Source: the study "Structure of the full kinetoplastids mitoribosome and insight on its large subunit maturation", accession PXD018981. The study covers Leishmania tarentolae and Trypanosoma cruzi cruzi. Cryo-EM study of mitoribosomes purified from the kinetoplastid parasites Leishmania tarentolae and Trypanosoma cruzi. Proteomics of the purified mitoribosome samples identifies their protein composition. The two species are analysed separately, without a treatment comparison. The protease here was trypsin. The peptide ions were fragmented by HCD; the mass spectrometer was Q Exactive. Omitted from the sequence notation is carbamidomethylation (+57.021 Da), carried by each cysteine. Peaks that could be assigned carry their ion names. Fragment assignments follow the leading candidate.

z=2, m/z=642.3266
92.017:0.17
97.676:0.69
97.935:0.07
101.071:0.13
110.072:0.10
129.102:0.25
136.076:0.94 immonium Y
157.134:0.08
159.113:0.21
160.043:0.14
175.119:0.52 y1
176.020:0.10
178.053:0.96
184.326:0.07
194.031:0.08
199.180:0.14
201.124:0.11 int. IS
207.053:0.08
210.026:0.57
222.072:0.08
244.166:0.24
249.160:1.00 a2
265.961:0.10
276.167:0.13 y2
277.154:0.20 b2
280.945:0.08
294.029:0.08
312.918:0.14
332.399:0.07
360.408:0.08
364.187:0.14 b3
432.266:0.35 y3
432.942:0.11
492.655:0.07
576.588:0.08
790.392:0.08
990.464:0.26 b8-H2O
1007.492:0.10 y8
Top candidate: YISMEIDRTR
Confidence: very strong, 98%
Modified residues: none; Chemical formula: C54H90N16O18S; Calculated monoisotopic mass: 1282.6340 Da; Cleavages seen: 5 of 9; Protein: Fungal lipase-type domain-containing protein (LtaPh_3521900, A0A640KYU5); Position in protein: 90-99; Measured neutral mass: 1282.639 Da; Stretches of unproven order: Y1-I2, M4-D7